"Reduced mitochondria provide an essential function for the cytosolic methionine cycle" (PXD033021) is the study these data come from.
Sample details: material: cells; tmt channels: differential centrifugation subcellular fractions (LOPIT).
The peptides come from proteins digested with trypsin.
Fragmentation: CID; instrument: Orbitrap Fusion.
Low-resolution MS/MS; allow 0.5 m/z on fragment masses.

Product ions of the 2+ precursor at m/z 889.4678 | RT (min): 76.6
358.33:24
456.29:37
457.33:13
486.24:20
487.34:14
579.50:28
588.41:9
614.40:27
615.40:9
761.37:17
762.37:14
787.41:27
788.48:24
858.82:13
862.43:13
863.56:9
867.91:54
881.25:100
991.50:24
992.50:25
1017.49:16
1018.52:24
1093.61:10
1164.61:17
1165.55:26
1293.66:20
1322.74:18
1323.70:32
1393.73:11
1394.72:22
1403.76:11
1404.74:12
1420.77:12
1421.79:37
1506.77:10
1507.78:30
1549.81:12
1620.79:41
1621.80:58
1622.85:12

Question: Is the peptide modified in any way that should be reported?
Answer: The answer is yes: a TMT 6/10/11-plex tag on the N-terminus.

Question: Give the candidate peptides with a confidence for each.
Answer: (+229.16)-QQQFTETTEALPR
Posterior probability: 99%

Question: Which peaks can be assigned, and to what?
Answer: y4 456.29; y7 787.41; y9 1017.49; y10 1164.61; y12 1420.77; b1 358.33; b2 486.24; b3 614.40; b4 761.37; b5 862.43; b6 991.50; b9 1322.74; b10 1393.73; b11 1506.77; y12-NH3 1403.76; a8 1165.55; y4 isotope 457.33; b3 isotope 615.40; b5 isotope 863.56

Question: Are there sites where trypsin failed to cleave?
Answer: No site was missed.

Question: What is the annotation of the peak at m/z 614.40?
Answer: The peak at m/z 614.40 is b3: the first 3 residues (QQQ), charge 1+.